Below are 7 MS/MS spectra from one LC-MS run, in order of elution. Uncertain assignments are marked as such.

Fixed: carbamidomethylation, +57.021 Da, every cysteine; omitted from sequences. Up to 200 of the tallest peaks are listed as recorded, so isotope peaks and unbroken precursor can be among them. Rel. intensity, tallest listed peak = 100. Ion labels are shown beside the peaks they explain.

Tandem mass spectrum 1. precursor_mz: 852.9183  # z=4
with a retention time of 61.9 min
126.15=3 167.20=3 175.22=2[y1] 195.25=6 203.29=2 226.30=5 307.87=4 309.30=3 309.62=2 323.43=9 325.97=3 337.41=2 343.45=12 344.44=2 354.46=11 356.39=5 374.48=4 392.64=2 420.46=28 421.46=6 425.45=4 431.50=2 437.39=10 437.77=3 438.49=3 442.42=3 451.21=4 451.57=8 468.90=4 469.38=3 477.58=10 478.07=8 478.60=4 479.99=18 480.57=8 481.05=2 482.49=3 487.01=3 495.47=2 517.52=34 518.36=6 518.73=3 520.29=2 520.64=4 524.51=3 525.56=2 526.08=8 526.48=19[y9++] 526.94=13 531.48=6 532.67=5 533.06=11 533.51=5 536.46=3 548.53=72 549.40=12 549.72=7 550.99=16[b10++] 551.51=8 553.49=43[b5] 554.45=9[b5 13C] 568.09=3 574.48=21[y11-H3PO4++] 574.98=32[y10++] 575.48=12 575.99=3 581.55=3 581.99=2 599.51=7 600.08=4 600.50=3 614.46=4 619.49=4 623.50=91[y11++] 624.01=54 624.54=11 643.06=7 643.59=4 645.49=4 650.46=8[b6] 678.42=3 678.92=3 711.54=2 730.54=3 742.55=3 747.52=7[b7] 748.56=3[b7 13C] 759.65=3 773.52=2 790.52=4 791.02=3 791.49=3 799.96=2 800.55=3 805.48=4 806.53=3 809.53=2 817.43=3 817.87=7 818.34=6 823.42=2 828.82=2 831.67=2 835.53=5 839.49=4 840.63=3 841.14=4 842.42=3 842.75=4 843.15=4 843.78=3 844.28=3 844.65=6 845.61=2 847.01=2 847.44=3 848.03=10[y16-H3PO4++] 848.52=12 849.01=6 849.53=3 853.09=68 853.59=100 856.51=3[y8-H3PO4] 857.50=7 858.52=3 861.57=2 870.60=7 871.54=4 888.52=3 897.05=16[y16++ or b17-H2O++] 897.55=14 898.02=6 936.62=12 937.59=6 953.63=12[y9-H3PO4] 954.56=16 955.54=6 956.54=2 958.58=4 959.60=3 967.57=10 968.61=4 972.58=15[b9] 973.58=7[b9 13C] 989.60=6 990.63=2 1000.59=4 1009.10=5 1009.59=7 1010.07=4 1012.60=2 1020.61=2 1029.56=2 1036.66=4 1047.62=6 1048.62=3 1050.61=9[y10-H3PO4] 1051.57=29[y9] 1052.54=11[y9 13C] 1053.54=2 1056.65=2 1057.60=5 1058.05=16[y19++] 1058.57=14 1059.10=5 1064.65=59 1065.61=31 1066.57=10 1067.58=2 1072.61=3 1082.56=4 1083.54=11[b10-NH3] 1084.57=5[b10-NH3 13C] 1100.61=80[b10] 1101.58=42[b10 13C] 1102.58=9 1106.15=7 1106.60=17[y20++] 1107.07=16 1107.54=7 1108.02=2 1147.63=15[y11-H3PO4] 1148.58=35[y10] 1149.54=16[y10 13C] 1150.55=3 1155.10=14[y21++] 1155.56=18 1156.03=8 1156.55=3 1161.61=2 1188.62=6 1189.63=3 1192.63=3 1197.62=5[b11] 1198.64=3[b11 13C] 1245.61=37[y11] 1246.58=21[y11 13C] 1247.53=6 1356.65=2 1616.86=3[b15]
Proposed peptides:
* APQQQPPPQQPPPPQPPPQQPPPPPSYS(+79.97)PAR - fairly high
* APQQQPPPQQPPPPQPPPQQPPPPPS(+79.97)YSPAR - very low
The peaks do not settle the modification site.
Elemental formula: C152H227N42O46P; From protein: Heterogeneous nuclear ribonucleoprotein U-like protein 1 (HNRNPUL1, Q9BUJ2); Position in protein: 691-721; Measured neutral mass: 3407.644 Da

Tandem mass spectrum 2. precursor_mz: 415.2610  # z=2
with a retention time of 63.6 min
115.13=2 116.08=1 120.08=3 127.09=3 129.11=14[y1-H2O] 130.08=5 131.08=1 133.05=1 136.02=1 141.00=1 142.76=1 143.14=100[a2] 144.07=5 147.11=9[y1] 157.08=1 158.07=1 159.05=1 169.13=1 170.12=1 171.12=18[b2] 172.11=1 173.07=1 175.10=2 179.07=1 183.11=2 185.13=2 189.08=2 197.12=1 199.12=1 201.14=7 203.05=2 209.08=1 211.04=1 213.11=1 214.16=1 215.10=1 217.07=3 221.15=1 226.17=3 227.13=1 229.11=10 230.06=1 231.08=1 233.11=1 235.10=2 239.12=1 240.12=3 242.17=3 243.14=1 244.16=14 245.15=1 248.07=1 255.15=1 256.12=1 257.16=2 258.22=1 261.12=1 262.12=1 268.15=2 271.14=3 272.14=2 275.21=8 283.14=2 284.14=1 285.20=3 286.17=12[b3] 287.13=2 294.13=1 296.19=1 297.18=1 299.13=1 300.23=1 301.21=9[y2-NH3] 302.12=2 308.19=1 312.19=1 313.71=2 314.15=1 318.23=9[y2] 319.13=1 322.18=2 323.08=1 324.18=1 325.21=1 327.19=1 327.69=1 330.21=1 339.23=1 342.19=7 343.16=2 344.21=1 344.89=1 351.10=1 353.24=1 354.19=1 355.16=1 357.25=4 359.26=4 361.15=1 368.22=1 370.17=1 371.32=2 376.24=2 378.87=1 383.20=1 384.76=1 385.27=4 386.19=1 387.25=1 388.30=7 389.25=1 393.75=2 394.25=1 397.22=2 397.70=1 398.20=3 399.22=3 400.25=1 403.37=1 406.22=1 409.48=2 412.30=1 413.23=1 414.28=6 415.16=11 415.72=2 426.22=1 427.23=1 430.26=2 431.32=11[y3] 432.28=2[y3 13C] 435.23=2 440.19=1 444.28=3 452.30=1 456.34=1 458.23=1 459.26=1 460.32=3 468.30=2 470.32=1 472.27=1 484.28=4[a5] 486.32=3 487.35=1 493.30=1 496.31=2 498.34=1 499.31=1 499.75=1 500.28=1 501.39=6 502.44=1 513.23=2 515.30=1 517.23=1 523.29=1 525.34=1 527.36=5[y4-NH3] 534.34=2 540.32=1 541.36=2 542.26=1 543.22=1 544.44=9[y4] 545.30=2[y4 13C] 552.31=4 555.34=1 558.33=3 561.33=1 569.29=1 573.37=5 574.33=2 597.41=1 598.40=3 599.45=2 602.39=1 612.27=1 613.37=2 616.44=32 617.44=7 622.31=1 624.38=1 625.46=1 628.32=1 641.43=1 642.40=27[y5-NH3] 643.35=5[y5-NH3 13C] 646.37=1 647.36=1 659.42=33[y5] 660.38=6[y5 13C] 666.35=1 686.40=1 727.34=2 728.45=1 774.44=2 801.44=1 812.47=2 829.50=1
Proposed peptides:
* GIDLLK(+43.01)K - fairly high
Elemental formula: C37H68N10O11; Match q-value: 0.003; Measured neutral mass: 828.507 Da

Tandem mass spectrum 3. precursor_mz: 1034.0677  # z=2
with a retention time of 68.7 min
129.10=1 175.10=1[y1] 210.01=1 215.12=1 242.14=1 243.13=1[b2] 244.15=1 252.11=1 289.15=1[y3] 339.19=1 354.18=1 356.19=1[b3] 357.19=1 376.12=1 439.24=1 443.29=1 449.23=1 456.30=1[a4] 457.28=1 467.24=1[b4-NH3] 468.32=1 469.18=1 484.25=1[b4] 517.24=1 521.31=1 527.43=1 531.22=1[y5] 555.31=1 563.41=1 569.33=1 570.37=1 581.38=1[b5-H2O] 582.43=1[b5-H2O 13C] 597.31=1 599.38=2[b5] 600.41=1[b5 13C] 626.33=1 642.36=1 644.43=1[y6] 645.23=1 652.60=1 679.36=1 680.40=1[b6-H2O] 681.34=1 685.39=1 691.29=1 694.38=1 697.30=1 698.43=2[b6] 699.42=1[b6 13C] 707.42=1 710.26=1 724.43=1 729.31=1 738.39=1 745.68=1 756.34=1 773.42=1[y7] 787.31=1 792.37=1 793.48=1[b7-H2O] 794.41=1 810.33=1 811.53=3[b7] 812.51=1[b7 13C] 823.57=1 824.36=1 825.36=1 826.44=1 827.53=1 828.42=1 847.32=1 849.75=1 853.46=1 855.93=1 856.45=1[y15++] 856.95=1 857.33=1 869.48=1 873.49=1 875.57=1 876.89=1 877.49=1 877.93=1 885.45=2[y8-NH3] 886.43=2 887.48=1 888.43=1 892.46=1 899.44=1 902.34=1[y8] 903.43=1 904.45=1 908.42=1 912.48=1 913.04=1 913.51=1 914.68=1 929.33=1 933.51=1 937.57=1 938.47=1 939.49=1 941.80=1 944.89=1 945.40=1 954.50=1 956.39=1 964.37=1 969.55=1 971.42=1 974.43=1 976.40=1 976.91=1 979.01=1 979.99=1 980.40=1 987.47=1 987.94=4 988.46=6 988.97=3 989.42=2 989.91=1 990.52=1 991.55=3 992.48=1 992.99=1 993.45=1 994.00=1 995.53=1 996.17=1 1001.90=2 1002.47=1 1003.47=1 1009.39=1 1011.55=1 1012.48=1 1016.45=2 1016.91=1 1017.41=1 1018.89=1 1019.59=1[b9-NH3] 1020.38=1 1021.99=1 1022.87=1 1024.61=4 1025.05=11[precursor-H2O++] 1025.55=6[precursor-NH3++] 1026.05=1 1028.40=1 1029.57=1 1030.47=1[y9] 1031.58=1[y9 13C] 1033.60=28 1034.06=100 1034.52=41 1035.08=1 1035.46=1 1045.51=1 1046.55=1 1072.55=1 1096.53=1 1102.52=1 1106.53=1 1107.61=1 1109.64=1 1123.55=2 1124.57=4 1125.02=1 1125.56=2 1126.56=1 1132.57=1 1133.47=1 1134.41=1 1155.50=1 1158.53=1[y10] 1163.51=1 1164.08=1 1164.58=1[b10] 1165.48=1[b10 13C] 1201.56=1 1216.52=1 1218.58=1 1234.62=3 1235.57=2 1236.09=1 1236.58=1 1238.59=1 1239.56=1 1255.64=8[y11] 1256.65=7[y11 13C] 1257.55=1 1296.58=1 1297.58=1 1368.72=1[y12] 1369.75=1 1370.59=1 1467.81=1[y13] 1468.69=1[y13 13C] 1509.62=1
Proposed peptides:
* ELLKDVLPQKEEINQGGR selected as M+1 - fairly high
Elemental formula: C89H152N26O30; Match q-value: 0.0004; From protein: LINE-1 type transposase domain-containing protein 1 (L1TD1, Q5T7N2); Position in protein: 311-328; Measured neutral mass: 2066.121 Da (M+1 peak)

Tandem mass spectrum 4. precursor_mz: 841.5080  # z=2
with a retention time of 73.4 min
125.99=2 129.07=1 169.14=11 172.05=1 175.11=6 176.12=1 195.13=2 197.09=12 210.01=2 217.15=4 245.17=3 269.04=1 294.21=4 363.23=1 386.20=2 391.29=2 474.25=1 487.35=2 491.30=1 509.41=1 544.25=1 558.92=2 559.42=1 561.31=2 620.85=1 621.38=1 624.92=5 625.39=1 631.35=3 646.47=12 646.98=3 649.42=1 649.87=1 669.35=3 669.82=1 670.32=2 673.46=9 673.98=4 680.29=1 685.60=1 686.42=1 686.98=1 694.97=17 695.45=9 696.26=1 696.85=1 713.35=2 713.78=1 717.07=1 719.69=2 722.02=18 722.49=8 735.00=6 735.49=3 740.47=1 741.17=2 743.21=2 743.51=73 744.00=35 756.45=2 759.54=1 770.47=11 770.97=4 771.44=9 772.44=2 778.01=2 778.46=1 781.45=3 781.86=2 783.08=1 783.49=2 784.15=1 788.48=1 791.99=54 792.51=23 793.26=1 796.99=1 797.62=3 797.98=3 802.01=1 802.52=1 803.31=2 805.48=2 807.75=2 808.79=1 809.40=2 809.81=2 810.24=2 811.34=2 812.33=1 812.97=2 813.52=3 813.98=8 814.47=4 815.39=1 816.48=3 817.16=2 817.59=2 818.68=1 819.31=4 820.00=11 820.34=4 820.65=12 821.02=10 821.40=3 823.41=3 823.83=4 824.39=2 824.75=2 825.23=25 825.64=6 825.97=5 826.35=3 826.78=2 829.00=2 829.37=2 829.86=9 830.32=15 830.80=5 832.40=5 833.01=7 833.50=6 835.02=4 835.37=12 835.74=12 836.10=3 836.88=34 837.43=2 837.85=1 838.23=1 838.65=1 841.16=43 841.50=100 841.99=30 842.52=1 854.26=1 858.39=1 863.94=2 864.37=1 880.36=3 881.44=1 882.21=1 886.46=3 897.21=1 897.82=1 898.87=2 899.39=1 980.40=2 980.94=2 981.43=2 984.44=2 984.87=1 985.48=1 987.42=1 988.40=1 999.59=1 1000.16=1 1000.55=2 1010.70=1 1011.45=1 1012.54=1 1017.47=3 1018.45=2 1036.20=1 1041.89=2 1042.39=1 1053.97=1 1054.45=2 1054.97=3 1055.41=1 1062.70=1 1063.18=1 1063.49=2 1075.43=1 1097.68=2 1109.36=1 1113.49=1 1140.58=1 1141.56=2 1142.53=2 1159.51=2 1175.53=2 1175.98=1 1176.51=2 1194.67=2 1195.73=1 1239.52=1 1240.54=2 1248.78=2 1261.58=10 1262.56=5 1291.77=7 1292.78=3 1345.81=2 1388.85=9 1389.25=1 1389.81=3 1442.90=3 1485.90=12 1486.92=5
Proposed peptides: unassigned
Measured neutral mass: 1681.001 Da

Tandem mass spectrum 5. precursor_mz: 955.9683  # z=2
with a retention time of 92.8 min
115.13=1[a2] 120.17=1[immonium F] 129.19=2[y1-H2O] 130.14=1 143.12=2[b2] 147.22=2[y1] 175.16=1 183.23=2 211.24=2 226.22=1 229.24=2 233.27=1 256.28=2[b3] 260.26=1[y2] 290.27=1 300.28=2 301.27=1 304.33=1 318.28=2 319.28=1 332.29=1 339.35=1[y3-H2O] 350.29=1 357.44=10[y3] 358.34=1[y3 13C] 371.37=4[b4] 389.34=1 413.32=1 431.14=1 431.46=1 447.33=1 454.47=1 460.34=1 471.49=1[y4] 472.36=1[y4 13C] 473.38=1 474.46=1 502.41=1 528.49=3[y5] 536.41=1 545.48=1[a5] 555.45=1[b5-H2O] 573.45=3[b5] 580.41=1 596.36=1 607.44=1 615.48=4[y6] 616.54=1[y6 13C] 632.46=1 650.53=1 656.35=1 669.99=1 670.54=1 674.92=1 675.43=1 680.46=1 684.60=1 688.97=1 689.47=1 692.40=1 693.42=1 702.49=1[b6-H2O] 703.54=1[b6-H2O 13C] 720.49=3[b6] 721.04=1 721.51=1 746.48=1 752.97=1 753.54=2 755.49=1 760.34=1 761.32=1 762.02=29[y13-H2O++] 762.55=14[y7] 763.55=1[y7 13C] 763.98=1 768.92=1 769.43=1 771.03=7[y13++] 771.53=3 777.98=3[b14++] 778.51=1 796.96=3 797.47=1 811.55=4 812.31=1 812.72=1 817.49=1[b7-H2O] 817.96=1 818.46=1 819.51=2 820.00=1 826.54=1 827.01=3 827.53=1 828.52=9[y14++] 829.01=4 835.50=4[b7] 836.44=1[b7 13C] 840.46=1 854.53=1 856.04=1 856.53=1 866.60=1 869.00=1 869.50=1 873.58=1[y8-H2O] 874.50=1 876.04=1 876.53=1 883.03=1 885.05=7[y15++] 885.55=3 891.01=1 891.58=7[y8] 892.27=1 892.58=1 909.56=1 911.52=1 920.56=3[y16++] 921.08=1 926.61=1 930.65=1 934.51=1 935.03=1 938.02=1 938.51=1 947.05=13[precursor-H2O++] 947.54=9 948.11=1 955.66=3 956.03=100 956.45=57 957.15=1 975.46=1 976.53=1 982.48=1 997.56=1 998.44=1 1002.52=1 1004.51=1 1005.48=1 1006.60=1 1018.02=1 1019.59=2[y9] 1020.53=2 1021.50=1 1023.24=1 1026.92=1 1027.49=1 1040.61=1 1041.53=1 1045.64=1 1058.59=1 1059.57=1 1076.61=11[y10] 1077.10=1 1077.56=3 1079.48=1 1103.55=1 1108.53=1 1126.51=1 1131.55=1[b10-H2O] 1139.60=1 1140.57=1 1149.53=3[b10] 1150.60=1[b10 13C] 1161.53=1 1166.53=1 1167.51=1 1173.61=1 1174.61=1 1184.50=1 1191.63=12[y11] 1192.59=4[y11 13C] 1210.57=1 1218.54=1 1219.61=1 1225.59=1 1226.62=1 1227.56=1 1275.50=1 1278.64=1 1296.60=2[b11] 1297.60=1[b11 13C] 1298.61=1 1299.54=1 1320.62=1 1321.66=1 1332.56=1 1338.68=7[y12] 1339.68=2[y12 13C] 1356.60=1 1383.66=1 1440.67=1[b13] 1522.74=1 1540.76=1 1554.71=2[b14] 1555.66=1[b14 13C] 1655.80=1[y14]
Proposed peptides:
* AAIDW(+15.99)FDGKEFSGNPIK - fairly high
Elemental formula: C88H127N21O27; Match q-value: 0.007; From protein: RNA-binding protein FUS (FUS, P35637); Position in protein: 349-365; Measured neutral mass: 1909.922 Da

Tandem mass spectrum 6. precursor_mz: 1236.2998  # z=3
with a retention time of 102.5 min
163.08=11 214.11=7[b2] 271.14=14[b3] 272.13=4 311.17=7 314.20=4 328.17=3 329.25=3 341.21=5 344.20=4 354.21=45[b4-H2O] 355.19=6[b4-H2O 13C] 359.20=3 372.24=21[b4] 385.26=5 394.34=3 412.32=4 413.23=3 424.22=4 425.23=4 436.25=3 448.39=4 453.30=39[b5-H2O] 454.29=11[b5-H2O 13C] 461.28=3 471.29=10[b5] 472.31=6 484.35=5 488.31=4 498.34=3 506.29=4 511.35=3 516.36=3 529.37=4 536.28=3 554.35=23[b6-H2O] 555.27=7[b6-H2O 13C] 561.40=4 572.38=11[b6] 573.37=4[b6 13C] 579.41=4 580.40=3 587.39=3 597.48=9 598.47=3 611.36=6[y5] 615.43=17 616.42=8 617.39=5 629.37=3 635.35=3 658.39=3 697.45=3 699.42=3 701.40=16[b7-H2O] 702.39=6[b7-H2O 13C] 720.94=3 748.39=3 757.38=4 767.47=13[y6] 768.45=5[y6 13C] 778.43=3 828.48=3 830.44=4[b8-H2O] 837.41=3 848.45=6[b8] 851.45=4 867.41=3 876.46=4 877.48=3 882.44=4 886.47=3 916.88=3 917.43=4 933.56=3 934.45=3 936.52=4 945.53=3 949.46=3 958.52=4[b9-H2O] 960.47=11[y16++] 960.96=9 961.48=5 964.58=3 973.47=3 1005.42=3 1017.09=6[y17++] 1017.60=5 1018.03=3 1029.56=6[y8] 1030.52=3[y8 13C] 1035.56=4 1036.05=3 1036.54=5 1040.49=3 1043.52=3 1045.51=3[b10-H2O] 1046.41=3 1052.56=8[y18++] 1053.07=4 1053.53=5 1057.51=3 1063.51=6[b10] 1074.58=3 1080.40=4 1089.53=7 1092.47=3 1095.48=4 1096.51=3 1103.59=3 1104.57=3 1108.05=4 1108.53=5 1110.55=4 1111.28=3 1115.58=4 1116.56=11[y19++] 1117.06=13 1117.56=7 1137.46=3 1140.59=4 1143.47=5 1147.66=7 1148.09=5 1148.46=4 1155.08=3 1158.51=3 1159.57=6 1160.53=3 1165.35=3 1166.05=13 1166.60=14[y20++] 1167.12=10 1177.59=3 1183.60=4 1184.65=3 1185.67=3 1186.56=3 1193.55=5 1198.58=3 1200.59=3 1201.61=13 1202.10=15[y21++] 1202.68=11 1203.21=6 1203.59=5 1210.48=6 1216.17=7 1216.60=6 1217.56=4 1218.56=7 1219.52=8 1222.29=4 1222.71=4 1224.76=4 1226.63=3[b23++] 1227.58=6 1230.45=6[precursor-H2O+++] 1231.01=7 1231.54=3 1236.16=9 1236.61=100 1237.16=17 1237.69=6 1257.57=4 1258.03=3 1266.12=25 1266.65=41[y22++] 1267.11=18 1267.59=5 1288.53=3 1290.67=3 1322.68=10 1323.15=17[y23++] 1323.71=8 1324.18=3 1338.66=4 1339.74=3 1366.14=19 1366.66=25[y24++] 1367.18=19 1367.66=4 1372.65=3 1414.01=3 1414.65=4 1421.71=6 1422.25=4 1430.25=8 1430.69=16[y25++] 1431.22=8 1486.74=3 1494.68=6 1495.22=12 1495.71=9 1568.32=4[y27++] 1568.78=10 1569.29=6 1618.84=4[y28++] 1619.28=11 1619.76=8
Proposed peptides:
* (+43.01)-GIGTVTFEQSIEAVQAISMFNGQLLFDRPMHVK - fairly high
Elemental formula: C165H260N44O49S2; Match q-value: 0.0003; From protein: Heterogeneous nuclear ribonucleoprotein M (HNRNPM, P52272); Position in protein: 245-277; Measured neutral mass: 3705.878 Da

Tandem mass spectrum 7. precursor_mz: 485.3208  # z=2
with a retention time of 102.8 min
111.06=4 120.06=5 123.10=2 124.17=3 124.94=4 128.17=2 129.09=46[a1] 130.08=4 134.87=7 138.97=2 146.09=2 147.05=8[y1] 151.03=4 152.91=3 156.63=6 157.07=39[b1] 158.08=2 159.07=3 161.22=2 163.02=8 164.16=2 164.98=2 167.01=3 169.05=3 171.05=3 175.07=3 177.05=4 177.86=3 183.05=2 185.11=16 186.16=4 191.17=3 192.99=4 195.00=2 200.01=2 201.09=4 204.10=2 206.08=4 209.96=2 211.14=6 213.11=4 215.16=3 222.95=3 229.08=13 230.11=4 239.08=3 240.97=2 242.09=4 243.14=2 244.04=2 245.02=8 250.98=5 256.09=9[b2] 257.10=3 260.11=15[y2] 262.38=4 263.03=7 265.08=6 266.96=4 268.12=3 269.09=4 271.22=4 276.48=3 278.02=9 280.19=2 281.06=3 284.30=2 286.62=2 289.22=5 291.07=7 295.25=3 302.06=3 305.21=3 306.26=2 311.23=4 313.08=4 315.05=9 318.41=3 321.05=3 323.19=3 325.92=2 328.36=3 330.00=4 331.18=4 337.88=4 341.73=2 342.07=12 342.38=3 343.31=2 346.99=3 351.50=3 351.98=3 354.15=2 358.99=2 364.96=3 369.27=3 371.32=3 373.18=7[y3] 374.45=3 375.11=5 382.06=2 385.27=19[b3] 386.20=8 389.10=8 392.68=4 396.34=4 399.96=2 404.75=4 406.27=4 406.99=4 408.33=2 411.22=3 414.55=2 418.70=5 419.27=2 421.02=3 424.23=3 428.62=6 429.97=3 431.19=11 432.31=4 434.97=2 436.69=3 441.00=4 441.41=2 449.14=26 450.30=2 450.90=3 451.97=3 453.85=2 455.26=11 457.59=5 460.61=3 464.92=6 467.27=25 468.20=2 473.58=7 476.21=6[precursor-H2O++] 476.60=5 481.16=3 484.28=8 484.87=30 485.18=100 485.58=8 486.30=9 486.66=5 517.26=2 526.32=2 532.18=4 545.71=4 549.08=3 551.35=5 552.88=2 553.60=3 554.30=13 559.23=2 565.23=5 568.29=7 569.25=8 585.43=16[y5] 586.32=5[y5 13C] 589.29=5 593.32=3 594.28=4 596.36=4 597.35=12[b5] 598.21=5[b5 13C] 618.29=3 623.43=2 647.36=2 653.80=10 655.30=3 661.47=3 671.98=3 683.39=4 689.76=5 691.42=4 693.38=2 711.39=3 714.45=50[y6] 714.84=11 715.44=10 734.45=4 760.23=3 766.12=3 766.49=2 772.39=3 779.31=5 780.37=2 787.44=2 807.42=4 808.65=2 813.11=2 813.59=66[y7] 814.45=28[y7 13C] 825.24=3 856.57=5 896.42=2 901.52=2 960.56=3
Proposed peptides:
* (+43.01)-IVEVLLIK - fairly high
Elemental formula: C46H84N10O12; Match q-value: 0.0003; From protein: RNA binding motif protein, X-linked-like-1 (RBMXL1, Q96E39); Position in protein: 34-41; Measured neutral mass: 968.627 Da

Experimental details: This sample is of Homo sapiens origin. Protein cleavage by trypsin. MS/MS on Orbitrap Fusion Lumos, fragmentation by HCD. Fragments were measured at unit resolution, so match them within 0.5 m/z.